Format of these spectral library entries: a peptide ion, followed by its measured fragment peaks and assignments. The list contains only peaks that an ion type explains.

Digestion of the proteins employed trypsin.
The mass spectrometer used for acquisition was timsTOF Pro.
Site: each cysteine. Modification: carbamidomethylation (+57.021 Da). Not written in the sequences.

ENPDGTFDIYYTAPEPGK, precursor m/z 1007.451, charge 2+
270.107/8 "internal PDG"
301.186/15 "y3"
371.155/4 "internal PDGT"
456.166/4 "b4"
513.194/7 "b5"
527.290/16 "y5"
598.320/23 "y6"
614.240/10 "b6"
633.249/3 "internal PDGTFD"
699.376/9 "y7"
743.298/9 "b7-H2O"
862.435/5 "y8"
876.909/8 "y16-H2O++"
942.929/4 "y17++"
972.413/5 "b9-NH3"
1025.502/8 "y9"
1770.828/100 "y16"
P(correct): 0.99